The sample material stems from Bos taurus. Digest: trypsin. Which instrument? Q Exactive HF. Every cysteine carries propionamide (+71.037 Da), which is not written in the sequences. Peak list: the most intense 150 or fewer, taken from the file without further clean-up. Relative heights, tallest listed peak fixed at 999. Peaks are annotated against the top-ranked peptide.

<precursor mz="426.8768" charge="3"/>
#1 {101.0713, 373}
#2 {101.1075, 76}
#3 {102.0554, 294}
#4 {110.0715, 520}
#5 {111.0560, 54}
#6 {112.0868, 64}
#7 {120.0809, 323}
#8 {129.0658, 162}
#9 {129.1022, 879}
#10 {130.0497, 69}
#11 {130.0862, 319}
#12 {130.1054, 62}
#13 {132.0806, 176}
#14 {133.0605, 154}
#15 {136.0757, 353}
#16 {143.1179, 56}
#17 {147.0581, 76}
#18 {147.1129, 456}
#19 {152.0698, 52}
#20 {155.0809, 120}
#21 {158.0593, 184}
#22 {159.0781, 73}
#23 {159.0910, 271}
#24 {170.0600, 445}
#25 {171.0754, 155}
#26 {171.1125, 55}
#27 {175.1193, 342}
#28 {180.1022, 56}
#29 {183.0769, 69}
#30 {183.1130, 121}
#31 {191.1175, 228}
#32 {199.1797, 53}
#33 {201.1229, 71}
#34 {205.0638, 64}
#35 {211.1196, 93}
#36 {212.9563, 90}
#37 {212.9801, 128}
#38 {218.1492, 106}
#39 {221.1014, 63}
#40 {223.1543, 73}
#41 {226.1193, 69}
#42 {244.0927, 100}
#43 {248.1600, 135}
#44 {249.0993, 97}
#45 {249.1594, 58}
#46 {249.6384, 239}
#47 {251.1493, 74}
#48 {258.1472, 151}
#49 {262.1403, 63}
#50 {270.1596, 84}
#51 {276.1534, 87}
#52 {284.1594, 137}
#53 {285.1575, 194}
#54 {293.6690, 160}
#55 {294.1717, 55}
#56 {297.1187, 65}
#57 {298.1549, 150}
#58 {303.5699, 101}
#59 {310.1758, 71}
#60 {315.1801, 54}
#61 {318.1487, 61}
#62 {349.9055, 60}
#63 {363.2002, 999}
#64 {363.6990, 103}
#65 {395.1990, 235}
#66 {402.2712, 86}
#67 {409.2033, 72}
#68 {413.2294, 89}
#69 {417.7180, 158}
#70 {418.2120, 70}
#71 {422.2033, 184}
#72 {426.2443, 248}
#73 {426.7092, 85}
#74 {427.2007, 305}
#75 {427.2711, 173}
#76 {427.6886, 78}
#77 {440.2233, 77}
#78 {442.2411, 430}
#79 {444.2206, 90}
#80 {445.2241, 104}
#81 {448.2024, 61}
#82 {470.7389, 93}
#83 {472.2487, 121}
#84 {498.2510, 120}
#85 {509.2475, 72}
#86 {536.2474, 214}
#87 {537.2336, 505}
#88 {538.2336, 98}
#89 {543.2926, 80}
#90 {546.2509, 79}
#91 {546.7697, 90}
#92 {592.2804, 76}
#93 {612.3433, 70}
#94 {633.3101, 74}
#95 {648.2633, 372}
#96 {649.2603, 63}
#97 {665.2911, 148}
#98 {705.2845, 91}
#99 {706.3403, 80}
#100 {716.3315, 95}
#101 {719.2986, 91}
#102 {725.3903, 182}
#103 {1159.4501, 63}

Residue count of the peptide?
Residue count: 10.

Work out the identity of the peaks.
147.1129 y1+; 248.1600 y2+; 422.2033 y3+; 537.2336 y4+; 665.2911 y5+; 546.7697 y9++; 315.1801 b2+; 444.2206 b3+; 543.2926 b4+; 129.1022 y1-H2O+; 130.0862 y1-NH3+; 648.2633 y5-NH3+; 719.2986 y6-NH3+; 298.1549 b2-NH3+; 101.0713 immonium Q; 101.1075 immonium K; 102.0554 immonium E; 159.0910 immonium W; 130.1054 y1-H2O+ isotope; 538.2336 y4+ isotope

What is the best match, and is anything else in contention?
{"WKEVAQDCTK": "99%"}